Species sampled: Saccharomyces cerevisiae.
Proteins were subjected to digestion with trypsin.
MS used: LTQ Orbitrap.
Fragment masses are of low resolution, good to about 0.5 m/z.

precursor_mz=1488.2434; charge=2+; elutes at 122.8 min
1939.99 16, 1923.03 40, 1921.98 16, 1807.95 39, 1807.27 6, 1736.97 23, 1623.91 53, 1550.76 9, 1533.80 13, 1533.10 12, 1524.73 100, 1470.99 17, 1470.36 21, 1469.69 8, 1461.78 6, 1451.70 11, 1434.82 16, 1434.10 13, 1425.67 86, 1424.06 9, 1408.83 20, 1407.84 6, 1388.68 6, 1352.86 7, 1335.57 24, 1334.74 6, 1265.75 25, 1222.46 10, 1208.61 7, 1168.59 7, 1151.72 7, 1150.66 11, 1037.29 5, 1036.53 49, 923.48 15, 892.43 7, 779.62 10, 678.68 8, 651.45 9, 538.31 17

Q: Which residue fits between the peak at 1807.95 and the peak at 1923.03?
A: The distance between the peaks is 115.08, which fits the residue mass of aspartate (D), 115.03.

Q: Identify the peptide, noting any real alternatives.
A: {"QAAGNLISQGIDALVVC[+57.0215]GGDGSLTGADLFR": 0.99}

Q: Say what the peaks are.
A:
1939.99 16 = b20, 1923.03 40 = y19, 1921.98 16 = b20-18, 1807.95 39 = y18, 1807.27 6 = ?, 1736.97 23 = y17, 1623.91 53 = y16, 1550.76 9 = b16, 1533.80 13 = b16-17, 1533.10 12 = ?, 1524.73 100 = y15, 1470.99 17 = ?, 1470.36 21 = ?, 1469.69 8 = ?, 1461.78 6 = ?, 1451.70 11 = b15, 1434.82 16 = b15-17, 1434.10 13 = ?, 1425.67 86 = y14, 1424.06 9 = ?, 1408.83 20 = ?, 1407.84 6 = y14-18, 1388.68 6 = y28^2, 1352.86 7 = b14, 1335.57 24 = b14-17, 1334.74 6 = b14-18, 1265.75 25 = y13, 1222.46 10 = b13-17, 1208.61 7 = y12, 1168.59 7 = b12, 1151.72 7 = ?, 1150.66 11 = b12-18, 1037.29 5 = ?, 1036.53 49 = y10, 923.48 15 = b10-17, 892.43 7 = y8, 779.62 10 = y7, 678.68 8 = y6, 651.45 9 = b7-17, 538.31 17 = b6-17

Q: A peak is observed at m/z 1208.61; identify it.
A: The ion y12 gives the peak at m/z 1208.61; it corresponds to the last 12 residues (GDGSLTGADLFR), charge 1+.